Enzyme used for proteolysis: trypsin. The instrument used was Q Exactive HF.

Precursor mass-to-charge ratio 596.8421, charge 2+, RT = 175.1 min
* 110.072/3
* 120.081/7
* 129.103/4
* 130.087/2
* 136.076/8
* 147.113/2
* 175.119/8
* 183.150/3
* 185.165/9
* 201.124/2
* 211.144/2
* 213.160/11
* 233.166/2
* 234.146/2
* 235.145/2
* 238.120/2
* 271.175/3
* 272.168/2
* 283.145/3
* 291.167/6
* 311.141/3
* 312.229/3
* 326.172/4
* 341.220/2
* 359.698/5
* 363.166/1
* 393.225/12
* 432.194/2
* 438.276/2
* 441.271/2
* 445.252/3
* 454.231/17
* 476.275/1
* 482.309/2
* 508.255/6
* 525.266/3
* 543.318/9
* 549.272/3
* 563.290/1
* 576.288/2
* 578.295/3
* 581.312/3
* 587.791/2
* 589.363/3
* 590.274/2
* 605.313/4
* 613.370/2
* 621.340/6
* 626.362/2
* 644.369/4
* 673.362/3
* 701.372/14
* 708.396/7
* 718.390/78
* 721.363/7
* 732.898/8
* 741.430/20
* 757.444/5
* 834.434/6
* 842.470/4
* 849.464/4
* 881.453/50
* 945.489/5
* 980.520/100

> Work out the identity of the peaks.
120.081,Imm-F
136.076,Imm-Y
175.119,y1
183.150,internal PL-CO
185.165,a2
211.144,internal PL
213.160,b2
312.229,b3
326.172,internal PLD
359.698,y6^2
393.225,y3
508.255,y4
621.340,y5
718.390,y6
881.453,y7
980.520,y8

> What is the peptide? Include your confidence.
VIVYPLDFAR, 99%

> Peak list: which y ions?
y1, y3, y4, y5, y6, y7 and y8.

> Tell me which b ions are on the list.
b2 and b3.

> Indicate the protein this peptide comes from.
ADP/ATP translocase (BN1205_001930, B9PRA8, Toxoplasma gondii), residues 146 to 155.

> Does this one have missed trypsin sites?
None.